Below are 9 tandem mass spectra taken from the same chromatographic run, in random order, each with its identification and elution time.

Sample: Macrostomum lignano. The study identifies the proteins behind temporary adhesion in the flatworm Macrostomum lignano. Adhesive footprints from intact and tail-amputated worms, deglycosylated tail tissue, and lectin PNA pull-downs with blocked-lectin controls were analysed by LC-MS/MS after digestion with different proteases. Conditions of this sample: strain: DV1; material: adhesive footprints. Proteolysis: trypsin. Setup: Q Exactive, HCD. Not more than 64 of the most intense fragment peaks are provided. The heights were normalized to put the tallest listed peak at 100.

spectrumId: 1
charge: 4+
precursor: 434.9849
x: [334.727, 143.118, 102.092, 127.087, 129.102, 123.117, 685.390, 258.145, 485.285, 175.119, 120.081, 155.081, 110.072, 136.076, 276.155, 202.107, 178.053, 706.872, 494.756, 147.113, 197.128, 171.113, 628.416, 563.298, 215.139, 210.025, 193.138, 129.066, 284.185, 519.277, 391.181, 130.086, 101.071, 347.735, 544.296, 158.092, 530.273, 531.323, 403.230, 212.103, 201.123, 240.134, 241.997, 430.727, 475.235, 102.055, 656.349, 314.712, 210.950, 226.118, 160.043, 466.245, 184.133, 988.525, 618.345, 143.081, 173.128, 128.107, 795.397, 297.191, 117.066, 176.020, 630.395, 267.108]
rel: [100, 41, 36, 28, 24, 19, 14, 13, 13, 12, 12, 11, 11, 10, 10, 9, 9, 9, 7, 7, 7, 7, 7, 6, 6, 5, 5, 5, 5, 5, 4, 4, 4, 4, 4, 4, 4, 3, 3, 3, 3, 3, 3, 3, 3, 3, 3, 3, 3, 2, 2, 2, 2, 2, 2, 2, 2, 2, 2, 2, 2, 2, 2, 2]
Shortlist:
1. GPGITSVHEQLVKDEK - 99%
Peaks accounted for: 101.071 imm(Q), 102.055 imm(E), 110.072 imm(H), 127.087 a2, 129.102 y1-H2O, 130.086 y1-NH3, 147.113 y1, 155.081 b2, 212.103 b3, 258.145 y2-H2O, 276.155 y2, 391.181 y3, 430.727 p-NH3++++, 519.277 y4, 563.298 y9++, 618.345 y5, 656.349 y11++, 706.872 y12++, 988.525 y8
RT: 26.4 min

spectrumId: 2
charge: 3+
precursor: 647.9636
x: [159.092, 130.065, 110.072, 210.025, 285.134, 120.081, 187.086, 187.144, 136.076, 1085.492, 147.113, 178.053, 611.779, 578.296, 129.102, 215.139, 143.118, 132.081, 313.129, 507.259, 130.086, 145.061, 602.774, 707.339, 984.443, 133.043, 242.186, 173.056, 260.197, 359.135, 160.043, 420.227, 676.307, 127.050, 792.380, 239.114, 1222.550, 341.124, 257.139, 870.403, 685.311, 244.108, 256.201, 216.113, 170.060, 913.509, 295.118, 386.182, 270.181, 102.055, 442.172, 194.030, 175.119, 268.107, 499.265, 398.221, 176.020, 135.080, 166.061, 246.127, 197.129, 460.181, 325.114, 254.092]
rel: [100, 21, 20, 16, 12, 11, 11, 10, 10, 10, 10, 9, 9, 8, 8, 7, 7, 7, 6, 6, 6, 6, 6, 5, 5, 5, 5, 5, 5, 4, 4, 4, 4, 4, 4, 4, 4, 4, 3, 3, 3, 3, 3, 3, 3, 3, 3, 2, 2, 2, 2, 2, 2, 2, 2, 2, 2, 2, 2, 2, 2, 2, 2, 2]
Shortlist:
1. DGWTLFHTNYEASC[+57.0215]LK - 99%
Peaks accounted for: 102.055 imm(E), 110.072 imm(H), 120.081 imm(F), 129.102 y1-H2O, 130.086 y1-NH3, 133.043 imm(C(cam)), 136.076 imm(Y), 145.061 a2, 147.113 y1, 159.092 imm(W), 173.056 b2, 187.144 int TL-CO, 197.129 int TL-H2O, 215.139 int TL, 216.113 int GW-CO, 239.114 int HT, 242.186 y2-H2O, 244.108 int GW, 257.139 int FH-CO, 260.197 y2, 285.134 int FH, 341.124 b3-H2O, 359.135 b3, 386.182 int FHT, 398.221 int LFH, 420.227 y3, 442.172 b4-H2O, 460.181 b4, 499.265 int TLFH, 507.259 y4, 578.296 y5, 602.774 y10-H2O++, 611.779 y10++, 676.307 y11-H2O++, 685.311 y11++, 707.339 y6, 792.380 y13++, 870.403 y7, 984.443 y8, 1085.492 y9, 1222.550 y10
RT: 40.3 min

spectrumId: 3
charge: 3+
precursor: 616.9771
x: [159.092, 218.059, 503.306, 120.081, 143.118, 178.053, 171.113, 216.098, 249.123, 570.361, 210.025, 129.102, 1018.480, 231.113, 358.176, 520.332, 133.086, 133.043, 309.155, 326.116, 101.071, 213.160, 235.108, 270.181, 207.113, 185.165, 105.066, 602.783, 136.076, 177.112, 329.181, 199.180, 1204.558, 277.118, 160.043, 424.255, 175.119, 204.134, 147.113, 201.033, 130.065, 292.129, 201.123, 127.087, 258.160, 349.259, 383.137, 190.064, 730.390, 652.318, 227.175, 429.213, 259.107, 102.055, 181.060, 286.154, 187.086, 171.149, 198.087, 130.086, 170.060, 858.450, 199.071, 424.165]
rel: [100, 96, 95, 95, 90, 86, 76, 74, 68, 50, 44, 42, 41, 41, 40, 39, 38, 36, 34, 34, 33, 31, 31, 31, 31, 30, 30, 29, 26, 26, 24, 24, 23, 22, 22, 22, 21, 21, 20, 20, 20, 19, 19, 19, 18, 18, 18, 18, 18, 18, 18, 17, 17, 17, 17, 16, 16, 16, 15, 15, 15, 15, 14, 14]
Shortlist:
1. EFVAVVWC[+57.0215]QC[+57.0215]PPTKK - 99%
Peaks accounted for: 101.071 imm(Q), 102.055 a1, 120.081 imm(F), 129.102 y1-H2O, 130.086 y1-NH3, 133.043 imm(C(cam)), 147.113 y1, 159.092 imm(W), 249.123 a2, 259.107 b2-H2O, 270.181 int VAV, 277.118 b2, 358.176 b3-H2O, 424.255 int PPTK, 429.213 b4-H2O, 570.361 y5, 602.783 y9++, 652.318 y10++, 730.390 y6, 858.450 y7, 1018.480 y8, 1204.558 y9
RT: 35.6 min

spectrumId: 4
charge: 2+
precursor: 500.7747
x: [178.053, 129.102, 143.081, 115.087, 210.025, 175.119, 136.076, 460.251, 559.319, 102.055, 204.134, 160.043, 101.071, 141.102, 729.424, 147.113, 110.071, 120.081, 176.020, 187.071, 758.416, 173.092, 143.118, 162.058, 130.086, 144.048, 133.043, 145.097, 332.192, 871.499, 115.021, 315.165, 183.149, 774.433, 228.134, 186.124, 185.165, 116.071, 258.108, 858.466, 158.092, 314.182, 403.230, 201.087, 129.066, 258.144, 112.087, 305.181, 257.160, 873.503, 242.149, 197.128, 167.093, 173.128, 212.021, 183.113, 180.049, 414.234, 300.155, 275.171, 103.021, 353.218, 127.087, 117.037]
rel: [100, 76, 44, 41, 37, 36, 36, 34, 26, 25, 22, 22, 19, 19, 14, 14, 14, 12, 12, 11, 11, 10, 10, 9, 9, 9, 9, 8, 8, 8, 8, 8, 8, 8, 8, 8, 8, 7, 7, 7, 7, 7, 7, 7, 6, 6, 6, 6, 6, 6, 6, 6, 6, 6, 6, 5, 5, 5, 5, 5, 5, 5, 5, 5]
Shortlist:
1. AAEGLVGAQGK - 99%
Peaks accounted for: 101.071 imm(Q), 102.055 imm(E), 115.087 a2, 129.102 y1-H2O, 130.086 y1-NH3, 143.081 b2, 147.113 y1, 186.124 y2-H2O, 204.134 y2, 228.134 int VGA, 258.108 int AEG, 300.155 int EGL, 314.182 y3-H2O, 315.165 y3-NH3, 332.192 y3, 403.230 y4, 460.251 y5, 559.319 y6, 729.424 y8, 858.466 y9
RT: 21.2 min

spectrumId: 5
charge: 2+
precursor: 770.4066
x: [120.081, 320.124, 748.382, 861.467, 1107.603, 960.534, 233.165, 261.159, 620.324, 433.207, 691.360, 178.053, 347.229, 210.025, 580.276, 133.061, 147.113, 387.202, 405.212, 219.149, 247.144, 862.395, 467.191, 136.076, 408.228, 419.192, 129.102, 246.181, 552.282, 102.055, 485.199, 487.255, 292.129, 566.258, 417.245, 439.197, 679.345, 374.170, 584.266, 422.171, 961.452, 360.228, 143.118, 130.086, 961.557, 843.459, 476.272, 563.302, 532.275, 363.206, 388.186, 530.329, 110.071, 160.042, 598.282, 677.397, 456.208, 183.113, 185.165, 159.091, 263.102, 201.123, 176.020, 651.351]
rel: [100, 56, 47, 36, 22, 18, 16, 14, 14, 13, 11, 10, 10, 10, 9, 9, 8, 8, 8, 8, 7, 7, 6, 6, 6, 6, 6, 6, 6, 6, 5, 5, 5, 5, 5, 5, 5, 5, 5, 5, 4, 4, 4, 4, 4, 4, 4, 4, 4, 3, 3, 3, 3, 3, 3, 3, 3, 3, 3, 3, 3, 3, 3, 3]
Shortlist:
1. GDFIFVIGAGSETVK - 99%
Peaks accounted for: 102.055 imm(E), 120.081 imm(F), 129.102 y1-H2O, 130.086 y1-NH3, 147.113 y1, 183.113 int TV-H2O, 201.123 int TV, 219.149 int FV-CO, 233.165 int FI-CO, 246.181 y2, 247.144 int FV, 261.159 int FI, 263.102 int DF, 292.129 a3, 320.124 b3, 347.229 y3, 360.228 int IFV, 405.212 a4, 408.228 int FIF, 433.207 b4, 476.272 y4, 552.282 a5, 563.302 y5, 580.276 b5, 620.324 y6, 651.351 a6, 679.345 b6, 691.360 y7, 748.382 y8, 843.459 y9-H2O, 861.467 y9, 960.534 y10, 1107.603 y11
RT: 43.1 min

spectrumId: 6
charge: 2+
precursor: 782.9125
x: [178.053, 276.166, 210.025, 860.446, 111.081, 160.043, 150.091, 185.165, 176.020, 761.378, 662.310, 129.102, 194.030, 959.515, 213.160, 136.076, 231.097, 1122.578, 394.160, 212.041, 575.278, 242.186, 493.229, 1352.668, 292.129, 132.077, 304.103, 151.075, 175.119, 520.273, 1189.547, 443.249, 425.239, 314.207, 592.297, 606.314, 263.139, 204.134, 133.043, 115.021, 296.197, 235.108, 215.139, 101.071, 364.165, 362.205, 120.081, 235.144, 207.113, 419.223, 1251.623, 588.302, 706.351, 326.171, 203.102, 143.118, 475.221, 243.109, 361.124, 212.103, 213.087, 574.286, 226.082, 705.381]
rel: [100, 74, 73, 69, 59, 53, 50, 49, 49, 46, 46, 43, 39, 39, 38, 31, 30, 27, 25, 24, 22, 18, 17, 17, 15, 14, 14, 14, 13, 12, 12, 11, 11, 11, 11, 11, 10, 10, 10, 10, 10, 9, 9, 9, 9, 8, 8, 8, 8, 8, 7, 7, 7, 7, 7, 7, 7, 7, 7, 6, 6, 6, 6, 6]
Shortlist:
1. VITEYVVVSPSDTR - 99%
Peaks accounted for: 136.076 imm(Y), 175.119 y1, 185.165 a2, 213.160 b2, 276.166 y2, 296.197 b3-H2O, 314.207 b3, 362.205 int YVV, 394.160 int TEY, 425.239 b4-H2O, 443.249 b4, 493.229 int TEYV, 575.278 y5, 588.302 b5-H2O, 606.314 b5, 662.310 y6, 705.381 b6, 761.378 y7, 860.446 y8, 959.515 y9, 1122.578 y10, 1251.623 y11, 1352.668 y12
RT: 33.6 min

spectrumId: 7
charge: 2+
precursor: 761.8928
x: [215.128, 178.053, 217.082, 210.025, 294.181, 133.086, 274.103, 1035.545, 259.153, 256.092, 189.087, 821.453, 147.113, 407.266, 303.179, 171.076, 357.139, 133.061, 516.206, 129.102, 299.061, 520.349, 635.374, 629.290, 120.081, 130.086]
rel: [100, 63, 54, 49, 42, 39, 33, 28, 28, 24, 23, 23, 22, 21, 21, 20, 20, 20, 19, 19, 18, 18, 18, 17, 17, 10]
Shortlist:
1. TDGTLDVWDLLFK - 99%
Peaks accounted for: 120.081 imm(F), 129.102 y1-H2O, 130.086 y1-NH3, 147.113 y1, 189.087 a2, 217.082 b2, 256.092 b3-H2O, 274.103 b3, 294.181 y2, 357.139 b4-H2O, 407.266 y3, 516.206 int DVWD, 520.349 y4, 635.374 y5, 821.453 y6, 1035.545 y8
RT: 54.4 min

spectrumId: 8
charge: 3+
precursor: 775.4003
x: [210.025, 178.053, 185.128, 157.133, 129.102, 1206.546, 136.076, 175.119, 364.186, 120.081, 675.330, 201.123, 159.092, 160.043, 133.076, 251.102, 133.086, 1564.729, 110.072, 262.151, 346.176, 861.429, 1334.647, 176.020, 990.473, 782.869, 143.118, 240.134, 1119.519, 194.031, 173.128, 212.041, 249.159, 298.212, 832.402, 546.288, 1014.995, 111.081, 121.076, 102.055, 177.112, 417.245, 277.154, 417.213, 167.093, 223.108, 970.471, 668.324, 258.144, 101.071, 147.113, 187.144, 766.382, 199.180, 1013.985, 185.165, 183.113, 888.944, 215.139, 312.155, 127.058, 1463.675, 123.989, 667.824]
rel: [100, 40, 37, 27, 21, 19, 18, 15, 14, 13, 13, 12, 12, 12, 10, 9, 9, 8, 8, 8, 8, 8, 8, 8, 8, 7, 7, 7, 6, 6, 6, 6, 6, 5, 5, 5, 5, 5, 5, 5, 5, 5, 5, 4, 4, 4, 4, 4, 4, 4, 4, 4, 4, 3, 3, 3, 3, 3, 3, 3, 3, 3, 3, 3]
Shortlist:
1. LALSYLVTEKSEESVEEIER - 99%
Peaks accounted for: 102.055 imm(E), 136.076 imm(Y), 157.133 a2, 175.119 y1, 185.128 b2, 298.212 b3, 346.176 int LSY-H2O, 364.186 int LSY, 417.245 y3, 546.288 y4, 667.824 y11++, 668.324 y11++ M+1, 675.330 y5, 782.869 y13++, 832.402 y14++, 861.429 y7, 888.944 y15++, 970.471 y16++, 990.473 y8, 1013.985 y17++, 1119.519 y9, 1206.546 y10, 1334.647 y11, 1463.675 y12, 1564.729 y13
RT: 41.5 min

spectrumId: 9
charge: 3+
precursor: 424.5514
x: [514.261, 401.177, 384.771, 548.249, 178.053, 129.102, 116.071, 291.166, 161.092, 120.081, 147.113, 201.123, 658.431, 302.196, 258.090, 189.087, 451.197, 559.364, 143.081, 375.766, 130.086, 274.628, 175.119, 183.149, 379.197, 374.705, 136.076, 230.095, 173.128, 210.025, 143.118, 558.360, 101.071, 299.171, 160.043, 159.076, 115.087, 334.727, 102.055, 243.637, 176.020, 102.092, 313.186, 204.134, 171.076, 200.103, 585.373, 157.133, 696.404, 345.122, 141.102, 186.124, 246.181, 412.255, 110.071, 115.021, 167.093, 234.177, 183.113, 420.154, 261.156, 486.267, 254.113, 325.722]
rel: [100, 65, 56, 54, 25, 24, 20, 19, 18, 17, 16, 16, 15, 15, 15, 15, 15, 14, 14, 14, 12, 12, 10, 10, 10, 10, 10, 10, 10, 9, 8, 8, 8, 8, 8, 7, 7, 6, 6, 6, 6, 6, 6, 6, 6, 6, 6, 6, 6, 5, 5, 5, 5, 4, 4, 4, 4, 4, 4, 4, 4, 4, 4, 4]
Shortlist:
1. REDIPIPC[+57.0215]SGK - 99%
Peaks accounted for: 102.055 imm(E), 129.102 y1-H2O, 130.086 y1-NH3, 147.113 y1, 186.124 y2-H2O, 204.134 y2, 274.628 y5++, 291.166 y3, 345.122 int PC[+57.0215]S, 401.177 b3, 451.197 y4, 486.267 a4, 514.261 b4, 548.249 y5
RT: 26.2 min